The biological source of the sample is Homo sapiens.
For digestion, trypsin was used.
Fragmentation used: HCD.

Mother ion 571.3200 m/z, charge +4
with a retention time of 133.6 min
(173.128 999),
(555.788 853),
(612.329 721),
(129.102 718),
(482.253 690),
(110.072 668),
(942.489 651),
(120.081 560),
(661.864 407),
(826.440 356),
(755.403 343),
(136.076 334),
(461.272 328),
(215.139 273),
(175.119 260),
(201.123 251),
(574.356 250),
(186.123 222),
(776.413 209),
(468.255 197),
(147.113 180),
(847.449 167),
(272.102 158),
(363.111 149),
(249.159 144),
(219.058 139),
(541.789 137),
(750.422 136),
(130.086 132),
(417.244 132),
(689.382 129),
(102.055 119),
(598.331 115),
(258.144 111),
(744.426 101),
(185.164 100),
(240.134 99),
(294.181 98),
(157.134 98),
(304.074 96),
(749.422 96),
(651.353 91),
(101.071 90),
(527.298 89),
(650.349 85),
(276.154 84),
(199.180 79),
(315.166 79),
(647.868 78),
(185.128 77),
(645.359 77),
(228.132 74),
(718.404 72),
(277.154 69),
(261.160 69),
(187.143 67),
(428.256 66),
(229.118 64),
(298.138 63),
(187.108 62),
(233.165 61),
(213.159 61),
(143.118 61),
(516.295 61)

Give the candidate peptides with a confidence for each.
AREAVLDAHFLVLASDLGKEK (confidence 0.99)

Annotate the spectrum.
{"102.055": "imm E", "110.072": "imm H", "120.081": "imm F", "129.102": "y1-H2O", "130.086": "y1-NH3", "147.113": "y1", "157.134": "int. LA-CO", "185.128": "int. LA", "185.164": "int. VL-CO", "186.123": "int. GK", "201.123": "int. LD-CO", "213.159": "int. VL", "229.118": "int. LD", "233.165": "int. FL-CO", "258.144": "y2-H2O", "261.160": "int. FL", "276.154": "y2", "315.166": "int. GKE", "461.272": "y4", "482.253": "b9++", "527.298": "b5", "555.788": "b10++", "574.356": "y5", "612.329": "b11++", "661.864": "b12++", "689.382": "y6", "718.404": "b13++", "755.403": "b7", "776.413": "y7", "826.440": "b8", "847.449": "y8"}

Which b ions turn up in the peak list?
b5, b7, b8, b9, b10, b11, b12 and b13.